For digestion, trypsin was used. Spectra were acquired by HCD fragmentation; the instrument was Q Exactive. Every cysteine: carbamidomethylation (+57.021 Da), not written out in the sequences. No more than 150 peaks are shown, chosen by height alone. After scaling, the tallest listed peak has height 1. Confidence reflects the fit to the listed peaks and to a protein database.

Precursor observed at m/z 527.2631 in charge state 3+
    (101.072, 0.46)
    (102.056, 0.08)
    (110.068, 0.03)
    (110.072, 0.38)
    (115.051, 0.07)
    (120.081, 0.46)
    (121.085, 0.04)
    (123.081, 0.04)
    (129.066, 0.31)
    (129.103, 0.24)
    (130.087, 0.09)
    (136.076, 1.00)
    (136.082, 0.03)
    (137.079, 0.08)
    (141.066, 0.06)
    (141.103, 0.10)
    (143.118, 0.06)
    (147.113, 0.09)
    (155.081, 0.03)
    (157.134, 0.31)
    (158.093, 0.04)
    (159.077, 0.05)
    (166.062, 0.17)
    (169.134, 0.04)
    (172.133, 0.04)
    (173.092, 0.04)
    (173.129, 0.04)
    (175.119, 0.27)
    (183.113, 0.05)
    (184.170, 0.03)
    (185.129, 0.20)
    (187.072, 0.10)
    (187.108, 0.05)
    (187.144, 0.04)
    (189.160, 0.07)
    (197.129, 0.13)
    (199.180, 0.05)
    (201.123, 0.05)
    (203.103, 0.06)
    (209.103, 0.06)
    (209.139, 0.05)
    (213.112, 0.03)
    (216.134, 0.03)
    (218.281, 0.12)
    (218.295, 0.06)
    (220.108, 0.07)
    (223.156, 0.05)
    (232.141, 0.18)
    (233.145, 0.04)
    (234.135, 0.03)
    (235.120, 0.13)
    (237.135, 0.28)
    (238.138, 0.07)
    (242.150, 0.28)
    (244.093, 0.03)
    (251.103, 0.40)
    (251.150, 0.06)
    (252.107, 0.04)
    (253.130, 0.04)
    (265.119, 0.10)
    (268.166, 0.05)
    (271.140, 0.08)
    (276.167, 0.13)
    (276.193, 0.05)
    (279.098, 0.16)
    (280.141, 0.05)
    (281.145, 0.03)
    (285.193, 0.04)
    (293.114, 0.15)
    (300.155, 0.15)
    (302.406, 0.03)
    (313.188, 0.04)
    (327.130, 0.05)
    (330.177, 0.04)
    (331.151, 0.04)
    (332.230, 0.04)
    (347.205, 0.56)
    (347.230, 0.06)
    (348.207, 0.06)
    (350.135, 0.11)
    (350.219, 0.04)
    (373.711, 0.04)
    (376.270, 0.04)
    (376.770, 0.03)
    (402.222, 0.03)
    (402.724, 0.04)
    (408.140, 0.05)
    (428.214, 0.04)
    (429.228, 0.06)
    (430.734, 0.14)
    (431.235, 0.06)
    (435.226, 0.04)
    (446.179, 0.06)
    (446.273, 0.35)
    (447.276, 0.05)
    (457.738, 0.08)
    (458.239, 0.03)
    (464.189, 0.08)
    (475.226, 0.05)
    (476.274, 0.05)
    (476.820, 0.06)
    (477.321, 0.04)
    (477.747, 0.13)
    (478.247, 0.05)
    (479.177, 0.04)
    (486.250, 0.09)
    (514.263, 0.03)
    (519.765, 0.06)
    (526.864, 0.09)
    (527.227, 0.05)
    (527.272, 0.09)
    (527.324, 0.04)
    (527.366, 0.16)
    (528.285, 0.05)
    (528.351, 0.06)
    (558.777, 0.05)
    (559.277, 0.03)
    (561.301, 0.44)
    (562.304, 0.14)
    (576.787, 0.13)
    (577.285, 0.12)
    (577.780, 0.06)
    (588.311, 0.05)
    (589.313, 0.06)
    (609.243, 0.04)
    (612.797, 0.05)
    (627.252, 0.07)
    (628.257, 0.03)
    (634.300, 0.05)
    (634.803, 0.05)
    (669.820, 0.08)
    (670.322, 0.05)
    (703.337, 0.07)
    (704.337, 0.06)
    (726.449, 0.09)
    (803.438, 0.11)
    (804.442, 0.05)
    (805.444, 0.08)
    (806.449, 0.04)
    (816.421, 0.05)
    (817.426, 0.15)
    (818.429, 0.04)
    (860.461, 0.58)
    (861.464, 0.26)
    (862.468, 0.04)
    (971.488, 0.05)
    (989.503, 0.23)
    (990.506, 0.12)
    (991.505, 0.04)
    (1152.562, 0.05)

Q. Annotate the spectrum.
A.
101.07  a2
102.06  immonium E
129.07  b2
136.08  immonium Y
137.08  immonium Y+i
155.08  internal-AT-H2O
157.13  internal-AL-CO
158.09  y1-NH3
159.08  internal-AD-CO
173.09  internal-AT
175.12  y1
185.13  internal-AL
187.07  internal-AD
242.15  b3
251.10  internal-DY-CO
252.11  internal-DY-CO+i
265.12  internal-YE-CO
276.17  y2
279.10  internal-DY
285.19  a4
293.11  internal-YE
300.16  internal-LAD
313.19  b4
330.18  y3-NH3
347.21  y3
348.21  y3+i
350.14  internal-ADY
402.22  y6^2
408.14  internal-DYE
428.21  b5
430.73  y7^2
431.24  y7^2+i
446.27  y4
447.28  y4+i
479.18  internal-ADYE
486.25  y8-H2O^2
514.26  internal-GK[+114.0429]DV
561.30  y5
562.30  y5+i
576.79  y9^2
577.29  y9^2+i
634.30  y10^2
634.80  y10^2+i
669.82  y11^2
670.32  y11^2+i
703.34  b13^2
803.44  y6
804.44  y6+i
860.46  y7
861.46  y7+i
862.47  y7+2i
971.49  y8-H2O
989.50  y8
990.51  y8+i
991.51  y8+2i
1152.56  y9

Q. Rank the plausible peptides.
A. GALADYEGK[+114.0429]DVATR
Estimated probability: 0.99
Looks chimeric with: VHIDIGADGR [z=2] - y2 232.14, b2 237.14, b3 350.22, y5 475.23, y6 588.31, y8 816.42